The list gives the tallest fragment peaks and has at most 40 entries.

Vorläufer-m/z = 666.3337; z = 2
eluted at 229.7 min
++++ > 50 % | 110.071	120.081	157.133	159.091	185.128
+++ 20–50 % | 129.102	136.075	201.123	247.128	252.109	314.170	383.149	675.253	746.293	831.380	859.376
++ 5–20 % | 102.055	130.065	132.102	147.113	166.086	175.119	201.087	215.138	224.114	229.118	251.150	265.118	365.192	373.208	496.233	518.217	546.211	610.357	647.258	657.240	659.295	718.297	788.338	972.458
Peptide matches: {"IAEYMNHLIDI": "99%"}
Modified residues: none; Formula: C60H94N14O18S; Theoretical neutral mass: 1330.6591 Da; Precursor mass error: -4.7 ppm; Matched intensity: 61%; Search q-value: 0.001; Measured neutral mass: 1330.653 Da; Residues the ladder does not order: I1-A2, Y4-N6
Identified fragments: [(132.10, "y1"), (247.13, "y2"), (610.36, "y5"), (185.13, "b2"), (314.17, "b3"), (859.38, "b7"), (972.46, "b8"), (229.12, "y2-H2O"), (157.13, "a2"), (831.38, "a7"), (201.09, "int(AE)"), (224.11, "int(NH-CO)"), (251.15, "int(HL)"), (252.11, "int(NH)"), (365.19, "int(NHL)"), (383.15, "int(MNH)"), (496.23, "int(MNHL)"), (546.21, "int(YMNH)"), (102.06, "immonium E"), (110.07, "immonium H"), (136.08, "immonium Y")]

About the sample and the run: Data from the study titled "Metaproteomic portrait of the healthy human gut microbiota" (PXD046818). Fecal samples from existing datasets; LC-MS/MS data-dependent label-free acquisition on Orbitrap instruments, no subcellular or offline peptide fractionation; preparation per original studies. The protease used was trypsin. Peptides were fragmented with HCD and the spectra were recorded on orbitrap.